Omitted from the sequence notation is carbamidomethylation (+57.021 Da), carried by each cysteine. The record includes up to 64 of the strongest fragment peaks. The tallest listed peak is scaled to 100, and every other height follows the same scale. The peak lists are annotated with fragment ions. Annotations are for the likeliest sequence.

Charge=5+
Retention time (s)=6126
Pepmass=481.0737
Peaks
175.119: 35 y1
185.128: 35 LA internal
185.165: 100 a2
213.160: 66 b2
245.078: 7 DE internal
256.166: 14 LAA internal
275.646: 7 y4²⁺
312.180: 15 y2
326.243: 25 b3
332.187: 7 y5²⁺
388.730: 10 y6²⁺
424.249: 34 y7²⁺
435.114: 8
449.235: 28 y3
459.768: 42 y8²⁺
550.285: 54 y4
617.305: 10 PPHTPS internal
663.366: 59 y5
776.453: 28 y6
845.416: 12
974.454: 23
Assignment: LVLAPPHTPSLDELAALLTHHR
Probability correct: 90%
Next best: n/a
Calculated monoisotopic mass: 2400.3278 Da | Mass error: +1.8 ppm | Intensity explained: 93% | Bond coverage: 10 of 21 | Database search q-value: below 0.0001 | Protein match: Non-ribosomal peptide synthetase (MXAN_3618, Q1D6B8) | Taxon: Myxococcus xanthus | Measured neutral mass: 2400.332 Da

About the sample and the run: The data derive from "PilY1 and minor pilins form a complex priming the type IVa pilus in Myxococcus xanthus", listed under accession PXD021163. Material from Myxococcus xanthus DK 1622 was analysed. Proteolysis: trypsin. The experiment used Q Exactive as its mass spectrometer.